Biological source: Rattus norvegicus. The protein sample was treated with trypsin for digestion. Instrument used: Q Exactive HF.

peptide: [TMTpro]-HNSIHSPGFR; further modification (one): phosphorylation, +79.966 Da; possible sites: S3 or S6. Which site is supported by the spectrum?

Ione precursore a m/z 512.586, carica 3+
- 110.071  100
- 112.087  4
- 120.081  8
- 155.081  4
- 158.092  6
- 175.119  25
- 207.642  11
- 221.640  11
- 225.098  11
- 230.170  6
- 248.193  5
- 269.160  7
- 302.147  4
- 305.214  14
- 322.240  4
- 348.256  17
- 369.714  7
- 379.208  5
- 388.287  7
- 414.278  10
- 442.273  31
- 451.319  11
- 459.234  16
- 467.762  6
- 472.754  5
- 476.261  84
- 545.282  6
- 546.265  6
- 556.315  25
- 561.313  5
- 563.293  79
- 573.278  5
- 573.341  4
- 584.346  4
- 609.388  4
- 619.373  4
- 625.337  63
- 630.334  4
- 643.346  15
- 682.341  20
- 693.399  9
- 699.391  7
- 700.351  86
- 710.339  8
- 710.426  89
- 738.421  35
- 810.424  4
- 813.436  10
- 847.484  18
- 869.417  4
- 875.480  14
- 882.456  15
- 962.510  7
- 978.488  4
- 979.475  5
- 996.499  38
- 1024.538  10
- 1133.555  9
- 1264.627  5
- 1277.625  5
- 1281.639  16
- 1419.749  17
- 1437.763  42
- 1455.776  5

On the basis of y5+ at 563.293, y6+ at 700.351 and y7+ at 813.436, the site that fits is S3, not S6. The modified residue is S3: [TMTpro]-HNS[Phospho]IHSPGFR.

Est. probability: 0.99
Peak annotations:
  110.07 imm(H)
  112.09 imm(R-NH3)
  120.08 imm(F)
  155.08 int. PG
  158.09 y1-NH3+
  175.12 y1+
  221.64 b1++
  225.10 int. HS
  302.15 int. PGF
  305.21 tag ion
  369.71 b4-H3PO4++
  379.21 y3+
  414.28 a1+
  442.27 b1+
  459.23 y4-NH3+
  476.26 y4+
  545.28 y5-H2O+
  546.27 y5-NH3+
  556.32 b2+
  563.29 y5+
  625.34 b3-H3PO4+
  682.34 y6-H2O+
  700.35 y6+
  738.42 b4-H3PO4+
  813.44 y7+
  875.48 b5-H3PO4+
  882.46 y8-H3PO4+
  962.51 b6-H3PO4+
  996.50 y9-H3PO4+